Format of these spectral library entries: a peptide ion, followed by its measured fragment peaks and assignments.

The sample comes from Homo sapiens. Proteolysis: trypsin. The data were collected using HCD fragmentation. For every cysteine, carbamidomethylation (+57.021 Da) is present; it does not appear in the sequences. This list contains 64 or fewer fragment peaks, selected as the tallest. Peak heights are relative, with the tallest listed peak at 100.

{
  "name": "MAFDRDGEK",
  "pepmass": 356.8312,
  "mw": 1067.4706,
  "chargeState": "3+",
  "msms": [[110.07,12],[120.08,100,"imm F"],[129.10,75,"y1-H2O"],[130.07,43,"y2-NH3 2+"],[130.09,77,"y1-NH3"],[147.11,69,"y1"],[158.06,8],[175.09,48,"a2"],[187.14,17],[191.12,53,"internal-AF-CO"],[203.09,11,"b2"],[219.11,11,"internal-AF"],[231.12,8],[240.13,11],[255.11,10],[258.15,9,"y2-H2O"],[263.10,8,"internal-FD"],[267.00,6],[268.00,12],[269.00,9],[269.98,10],[270.98,9],[272.14,13,"internal-DR"],[285.01,33],[286.01,61],[287.01,62],[302.66,14,"y5 2+"],[329.16,9,"internal-RDG"],[333.18,62,"y3"],[359.03,11],[360.17,15,"y6 2+"],[419.21,9,"internal-FDR"],[430.21,12],[433.70,42,"y7 2+"],[458.20,22,"internal-RDGE"],[462.25,9],[469.22,63,"y8 2+"],[476.21,14],[490.24,7,"internal-AFDR"],[508.25,8],[533.28,10],[534.23,24,"internal-FDRD"],[545.23,11],[555.79,8],[573.23,15],[586.29,6,"y5-H2O"],[591.24,27],[604.30,15,"y5"],[605.27,45],[662.29,21],[683.31,9],[692.30,19],[701.32,21,"y6-H2O"],[702.31,22,"y6-NH3"],[719.33,41,"y6"],[720.30,50],[738.31,22],[739.30,6],[763.34,36],[773.32,11],[791.33,51],[801.32,10],[809.34,16],[866.41,14,"y7"]]
}
Probability: 0.99

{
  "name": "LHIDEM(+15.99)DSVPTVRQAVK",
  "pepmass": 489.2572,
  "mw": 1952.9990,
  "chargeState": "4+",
  "msms": [[102.05,5,"imm E"],[110.07,5,"imm H"],[129.10,9,"y1-H2O"],[130.09,9,"y1-NH3"],[147.11,19,"y1"],[159.11,9,"y3 2+"],[166.06,7],[171.11,2,"internal-AV"],[175.07,3,"internal-DS-CO"],[203.07,4,"internal-DS"],[223.15,7,"a2"],[234.12,5],[246.18,4,"y2"],[251.15,26,"b2"],[284.12,3],[290.66,2],[300.19,10,"y8 3+"],[304.65,3,"b5 2+"],[313.19,3],[323.17,5],[327.19,9],[346.17,5],[362.72,3],[364.23,6,"b3"],[366.17,3,"internal-HID"],[367.69,2],[376.72,4],[378.17,6,"b6 2+"],[401.25,4,"y7 2+"],[403.68,5],[424.20,2],[428.24,3],[433.20,3],[435.68,3,"b7 2+"],[438.20,5],[441.27,3],[444.98,6],[445.23,5],[447.20,3],[449.77,100,"y8 2+"],[468.75,4],[469.00,4],[470.19,3,"b8-H2O 2+"],[473.25,9,"precursor-CH4SO 4+"],[473.50,10,"precursor-CH4SO 4+ iso1"],[479.26,11,"b4"],[495.21,2,"internal-HIDE"],[499.31,10,"y9 2+"],[542.82,8,"y10 2+"],[547.29,2],[580.31,2,"a5"],[591.34,2],[600.34,13,"y11 2+"],[608.30,22,"b5"],[653.37,7,"internal-PTVRQA"],[700.44,3,"y6"],[724.44,3],[752.44,8],[755.33,3,"b6"],[801.49,6,"y7"],[870.36,4,"b7"],[898.54,16,"y8"],[939.38,3,"b8-H2O"],[957.39,4,"b8"]]
}
Probability: 0.99

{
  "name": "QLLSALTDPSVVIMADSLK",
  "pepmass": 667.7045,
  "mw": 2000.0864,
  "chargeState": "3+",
  "msms": [[129.10,5,"y1-H2O"],[130.09,5,"y1-NH3"],[147.11,11,"y1"],[157.10,8,"internal-PS-CO"],[167.08,22,"internal-PS-H2O"],[169.13,6],[171.15,6],[185.09,15,"internal-PS"],[185.17,14,"internal-VI-CO"],[196.14,6],[197.13,13],[213.16,8,"internal-VI"],[214.16,18,"a2"],[217.08,6,"internal-TD"],[217.14,6],[224.14,7,"b2-H2O"],[242.15,16,"b2"],[254.15,6,"internal-LSA-H2O"],[260.20,7,"y2"],[266.15,16,"internal-PSV-H2O"],[272.16,7,"internal-LSA"],[274.10,7,"internal-ADS"],[282.11,13],[284.16,13,"internal-PSV"],[318.11,7,"internal-MAD"],[338.21,14,"b3-NH3"],[347.23,29,"y3"],[355.24,22,"b3"],[382.21,8],[383.23,10,"internal-PSVV"],[387.13,5],[400.22,5],[405.14,7,"internal-MADS"],[407.23,16],[425.24,7,"b4-NH3"],[462.26,23,"y4"],[478.27,22],[495.29,20,"b5-H2O"],[496.28,13,"b5-NH3"],[500.21,6],[513.30,18,"b5"],[518.23,8],[533.29,47,"y5"],[554.31,6],[580.32,10,"y11 2+"],[608.38,9,"b6-H2O"],[609.37,12,"b6-NH3"],[626.39,15,"b6"],[664.33,97,"y6"],[709.43,10,"b7-H2O"],[710.42,8,"b7-NH3"],[727.44,7,"b7"],[777.42,100,"y7"],[824.45,27,"b8-H2O"],[842.46,33,"b8"],[876.49,95,"y8"],[975.55,20,"y9"],[990.53,11],[1008.54,28,"b10-H2O"],[1026.55,7,"b10"],[1062.59,16,"y10"],[1107.61,7,"b11-H2O"],[1125.62,5,"b11"],[1159.64,18,"y11"]]
}
Probability: 0.99

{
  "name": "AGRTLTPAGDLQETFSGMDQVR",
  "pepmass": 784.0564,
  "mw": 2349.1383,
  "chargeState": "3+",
  "msms": [[101.07,25,"a2"],[102.06,16,"imm E"],[110.07,26],[120.08,62,"imm F"],[129.10,100],[133.06,9],[136.08,36],[137.12,58],[141.10,10,"internal-PA-CO"],[147.08,10],[147.11,12],[157.13,16],[159.09,11],[169.10,11,"internal-PA"],[173.13,13],[175.12,22,"y1"],[181.14,9],[185.09,10],[185.13,11],[185.16,15],[197.13,14,"internal-TL-H2O"],[199.18,9],[201.12,22],[211.14,10],[213.09,13,"internal-ET-H2O"],[213.16,14],[215.14,9,"internal-TL"],[221.13,9],[225.12,9],[226.12,11,"internal-PAG"],[231.10,9,"internal-ET"],[240.13,13],[242.15,11,"internal-LQ"],[258.11,9,"internal-QE"],[258.14,9],[268.17,9],[310.21,9],[339.20,13],[341.15,26,"internal-PAGD"],[357.21,17],[402.25,18,"y3"],[429.27,13],[470.75,22,"b10 2+"],[517.27,11,"y4"],[527.29,12,"b11 2+"],[597.29,9],[600.35,43,"b6"],[705.33,38,"y6"],[706.35,10],[768.43,11],[792.37,61,"y7"],[825.46,9,"b9"],[853.42,10],[871.36,17],[939.43,40,"y8"],[940.48,73,"b10"],[982.50,9],[999.45,9],[1040.48,32,"y9"],[1053.57,24,"b11"],[1110.58,36],[1162.68,9],[1169.53,26,"y10"],[1181.61,9]]
}
Probability: 0.99